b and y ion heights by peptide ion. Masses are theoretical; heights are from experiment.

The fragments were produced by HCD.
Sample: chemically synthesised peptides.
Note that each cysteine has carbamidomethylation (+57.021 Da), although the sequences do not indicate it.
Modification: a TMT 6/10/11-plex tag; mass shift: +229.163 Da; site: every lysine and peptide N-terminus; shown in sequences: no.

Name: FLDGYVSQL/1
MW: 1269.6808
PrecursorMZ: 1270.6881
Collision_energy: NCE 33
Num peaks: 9
347.193 2 y3
377.239 39 b1
490.323 25 b2
605.350 100 b3
662.371 37 b4
825.434 80 b5
924.503 42 b6
1011.535 18 b7
1139.593 10 b8

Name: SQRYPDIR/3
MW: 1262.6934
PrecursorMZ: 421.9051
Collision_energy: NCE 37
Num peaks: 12
175.119 27 y1
250.645 3 y4(2+)
288.203 100 y2
301.185 15 b3(2+)
317.202 8 b1
382.716 4 b4(2+)
403.230 4 y3
431.243 2 b5(2+)
445.261 9 b2
488.756 31 b6(2+)
500.283 10 y4
663.346 3 y5

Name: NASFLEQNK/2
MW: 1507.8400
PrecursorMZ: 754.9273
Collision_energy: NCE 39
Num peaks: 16
344.213 91 b1
376.276 100 y1
415.250 56 b2
490.319 49 y2
502.282 73 b3
618.377 43 y3
649.351 70 b4
747.420 42 y4
762.435 51 b5
860.504 21 y5
891.477 42 b6
1007.572 17 y6
1019.536 18 b7
1094.604 23 y7
1133.579 9 b8
1165.641 7 y8

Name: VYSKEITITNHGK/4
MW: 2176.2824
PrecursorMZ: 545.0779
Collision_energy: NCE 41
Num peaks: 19
285.682 29 y3(2+)
329.239 12 b1
342.703 2 y4(2+)
376.276 26 y1
393.227 2 y5(2+)
433.297 100 y2
468.800 17 b4(2+)
492.302 7 b2
533.321 59 b5(2+)
570.356 17 y3
579.334 2 b3
589.863 33 b6(2+)
640.387 49 b7(2+)
684.399 7 y4
696.929 9 b8(2+)
747.453 6 b9(2+)
785.447 5 y5
804.474 7 b10(2+)
898.531 1 y6

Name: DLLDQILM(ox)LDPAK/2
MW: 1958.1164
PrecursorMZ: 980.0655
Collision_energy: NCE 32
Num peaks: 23
345.197 7 b1
376.276 14 y1
447.313 1 y2
458.281 8 b2
544.366 100 y3
571.365 10 b3
659.393 9 y4
686.392 29 b4
772.477 5 y5
814.451 16 b5
919.512 5 y6
927.535 20 b6
1032.596 6 y7
1040.619 15 b7
1145.680 1 y8
1187.654 5 b8
1273.739 6 y9
1300.738 5 b9
1388.766 3 y10
1415.765 26 b10
1501.850 2 y11
1583.855 1 b12
1614.934 1 y12

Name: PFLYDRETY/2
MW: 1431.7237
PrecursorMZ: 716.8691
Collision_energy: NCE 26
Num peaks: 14
182.081 13 y1
283.129 17 y2
474.291 18 b2
511.287 43 b6(2+)
568.273 94 y4
575.808 27 b7(2+)
587.375 31 b3
626.332 52 b8(2+)
683.299 13 y5
750.439 21 b4
846.363 21 y6
865.466 100 b5
959.447 23 y7
1106.515 13 y8